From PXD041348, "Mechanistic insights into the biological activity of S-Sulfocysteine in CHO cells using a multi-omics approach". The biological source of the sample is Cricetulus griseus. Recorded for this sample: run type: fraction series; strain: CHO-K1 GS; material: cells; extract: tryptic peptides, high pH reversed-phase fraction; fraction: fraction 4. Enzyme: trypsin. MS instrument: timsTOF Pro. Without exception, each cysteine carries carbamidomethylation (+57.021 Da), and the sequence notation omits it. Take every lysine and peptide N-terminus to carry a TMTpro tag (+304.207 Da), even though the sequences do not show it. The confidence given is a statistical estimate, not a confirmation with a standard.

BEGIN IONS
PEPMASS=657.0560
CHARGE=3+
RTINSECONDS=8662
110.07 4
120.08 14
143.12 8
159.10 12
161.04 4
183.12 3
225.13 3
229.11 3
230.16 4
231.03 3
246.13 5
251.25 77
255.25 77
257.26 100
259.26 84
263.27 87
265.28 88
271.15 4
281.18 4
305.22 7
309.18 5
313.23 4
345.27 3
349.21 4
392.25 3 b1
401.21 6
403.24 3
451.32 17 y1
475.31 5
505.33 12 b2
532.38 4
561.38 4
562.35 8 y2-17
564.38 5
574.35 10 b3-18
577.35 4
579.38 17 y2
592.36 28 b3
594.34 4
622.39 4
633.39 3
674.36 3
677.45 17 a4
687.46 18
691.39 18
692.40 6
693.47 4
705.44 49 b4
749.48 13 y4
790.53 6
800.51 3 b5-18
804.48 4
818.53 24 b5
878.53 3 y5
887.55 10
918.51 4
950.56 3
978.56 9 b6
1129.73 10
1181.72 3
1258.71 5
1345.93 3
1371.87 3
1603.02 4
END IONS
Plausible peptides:
* SISLLCLEGLQK - 0.99
Molecular formula: C75[13C]14H155N17[15N]4O25S; Calculated monoisotopic mass: 1968.1575 Da; Backbone bonds with an ion: 10 of 11; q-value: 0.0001; Measured neutral mass: 1968.146 Da